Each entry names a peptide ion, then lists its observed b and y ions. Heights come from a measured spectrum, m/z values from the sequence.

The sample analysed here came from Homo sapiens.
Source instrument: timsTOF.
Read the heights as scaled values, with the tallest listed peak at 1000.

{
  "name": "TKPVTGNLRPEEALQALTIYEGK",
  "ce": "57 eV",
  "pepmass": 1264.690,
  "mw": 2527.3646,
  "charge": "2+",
  "peaks": [[333.177, 443, "y3"], [609.324, 1000, "y5"], [710.372, 443, "y6"], [811.467, 200, "b8"], [823.456, 435, "y7"], [967.568, 435, "b9"]]
}

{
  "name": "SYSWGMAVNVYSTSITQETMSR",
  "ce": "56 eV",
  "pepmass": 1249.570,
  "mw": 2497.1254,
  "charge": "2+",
  "peaks": [[712.276, 450, "b6"], [751.340, 538, "y6"], [882.381, 650, "b8"], [996.424, 837, "b9"], [1095.493, 700, "b10"], [1153.552, 800, "y10"], [1240.584, 288, "y11"], [1403.647, 1000, "y12"], [1616.758, 112, "y14"]]
}

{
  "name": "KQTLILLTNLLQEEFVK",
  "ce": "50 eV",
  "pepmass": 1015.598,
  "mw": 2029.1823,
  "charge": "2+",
  "peaks": [[358.208, 836, "b3"], [393.250, 87, "y3"], [471.293, 269, "b4"], [522.292, 779, "y4"], [584.377, 558, "b5"], [697.461, 96, "b6"], [779.393, 173, "y6"], [810.545, 1000, "b7"], [1025.635, 269, "b9"], [1119.604, 452, "y9"], [1220.652, 625, "y10"], [1333.736, 558, "y11"], [1508.905, 231, "b13"]]
}

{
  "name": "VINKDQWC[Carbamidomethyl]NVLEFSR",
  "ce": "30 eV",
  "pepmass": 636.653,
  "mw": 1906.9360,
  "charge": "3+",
  "peaks": [[409.219, 422, "y3"], [538.262, 385, "y4"], [570.325, 109, "b5"], [651.346, 1000, "y5"], [698.383, 47, "b6"], [727.330, 401, "y11²⁺"], [750.414, 115, "y6"], [791.378, 359, "y12²⁺"], [848.399, 427, "y13²⁺"], [864.457, 62, "y7"], [884.462, 339, "b7"], [904.941, 219, "y14²⁺"], [1158.536, 245, "b9"], [1257.604, 109, "b10"]]
}

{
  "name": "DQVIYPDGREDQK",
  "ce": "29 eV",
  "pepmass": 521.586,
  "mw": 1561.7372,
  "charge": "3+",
  "peaks": [[244.093, 400, "b2"], [343.161, 320, "b3"], [472.725, 1000, "y8²⁺"], [554.257, 509, "y9²⁺"], [610.799, 577, "y10²⁺"], [660.333, 994, "y11²⁺"], [732.363, 269, "y6"], [847.390, 657, "y7"], [944.443, 451, "y8"]]
}

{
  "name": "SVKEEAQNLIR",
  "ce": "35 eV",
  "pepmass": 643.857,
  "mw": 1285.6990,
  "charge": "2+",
  "peaks": [[288.203, 906, "y2"], [315.203, 706, "b3"], [444.245, 776, "b4"], [515.330, 506, "y4"], [573.288, 871, "b5"], [644.325, 670, "b6"], [714.426, 588, "y6"], [772.384, 776, "b7"], [843.468, 600, "y7"], [972.511, 1000, "y8"], [999.511, 506, "b9"], [1100.606, 129, "y9"]]
}

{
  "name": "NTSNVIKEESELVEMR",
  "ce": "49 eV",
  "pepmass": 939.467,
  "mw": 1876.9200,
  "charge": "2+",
  "peaks": [[303.130, 1000, "b3"], [306.159, 421, "y2"], [417.173, 763, "b4"], [516.241, 860, "b5"], [534.270, 386, "y4"], [629.325, 438, "b6"], [757.420, 772, "b7"], [863.429, 395, "y7"], [992.472, 395, "y8"], [1121.514, 535, "y9"], [1249.609, 562, "y10"], [1362.693, 105, "y11"]]
}

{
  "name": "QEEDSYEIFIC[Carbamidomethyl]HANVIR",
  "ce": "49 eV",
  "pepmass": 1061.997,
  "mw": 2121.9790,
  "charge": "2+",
  "peaks": [[288.203, 458, "y2"], [387.151, 312, "b3"], [387.271, 521, "y3"], [501.314, 854, "y4"], [502.178, 507, "b4"], [572.352, 410, "y5"], [589.210, 549, "b5"], [709.410, 257, "y6"], [752.273, 708, "b6"], [869.441, 1000, "y7"], [881.316, 326, "b7"], [982.525, 556, "y8"], [994.400, 319, "b8"], [1129.594, 507, "y9"], [1141.468, 458, "b9"], [1242.678, 528, "y10"], [1371.720, 368, "y11"], [1414.583, 333, "b11"], [1534.783, 62, "y12"], [1551.642, 201, "b12"]]
}

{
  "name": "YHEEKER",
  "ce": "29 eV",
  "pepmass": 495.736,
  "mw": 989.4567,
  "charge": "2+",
  "peaks": [[301.130, 490, "b2"], [430.172, 949, "b3"], [432.257, 592, "y3"], [561.299, 439, "y4"], [690.342, 1000, "y5"], [827.401, 459, "y6"]]
}

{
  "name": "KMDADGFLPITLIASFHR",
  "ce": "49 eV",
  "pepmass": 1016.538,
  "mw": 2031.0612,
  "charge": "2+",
  "peaks": [[618.255, 515, "b6"], [765.324, 646, "b7"], [878.408, 616, "b8"], [1154.668, 212, "y10"], [1189.592, 1000, "b11"], [1471.842, 212, "y13"]]
}

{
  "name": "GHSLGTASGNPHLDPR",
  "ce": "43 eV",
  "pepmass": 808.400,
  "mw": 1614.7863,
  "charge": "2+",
  "peaks": [[272.172, 787, "y2"], [395.204, 540, "b4"], [452.225, 1000, "b5"], [500.283, 989, "y4"], [711.342, 157, "b8"], [734.394, 674, "y6"], [882.406, 562, "b10"], [1063.528, 371, "y10"], [1221.597, 247, "y12"], [1344.629, 562, "b14"]]
}

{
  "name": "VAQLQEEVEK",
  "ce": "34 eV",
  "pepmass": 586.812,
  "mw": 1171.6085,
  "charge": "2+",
  "peaks": [[299.171, 836, "b3"], [504.266, 873, "y4"], [633.309, 555, "y5"], [761.368, 1000, "y6"], [874.452, 545, "y7"], [1002.510, 482, "y8"]]
}

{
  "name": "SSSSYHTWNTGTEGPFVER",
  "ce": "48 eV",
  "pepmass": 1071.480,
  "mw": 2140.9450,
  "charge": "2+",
  "peaks": [[649.258, 348, "b6"], [704.373, 400, "y6"], [750.305, 652, "b7"], [833.415, 426, "y7"], [934.463, 513, "y8"], [936.385, 756, "b8"], [991.484, 261, "y9"], [1092.532, 1000, "y10"], [1392.654, 139, "y12"], [1438.587, 270, "b13"], [1493.702, 78, "y13"]]
}

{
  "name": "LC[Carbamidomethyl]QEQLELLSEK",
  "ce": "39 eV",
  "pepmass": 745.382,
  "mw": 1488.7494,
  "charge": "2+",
  "peaks": [[274.122, 520, "b2"], [363.187, 685, "y3"], [402.181, 756, "b3"], [531.223, 465, "b4"], [589.356, 472, "y5"], [718.398, 590, "y6"], [772.366, 394, "b6"], [831.482, 512, "y7"], [959.541, 527, "y8"], [1014.492, 173, "b8"], [1088.583, 386, "y9"], [1216.642, 1000, "y10"]]
}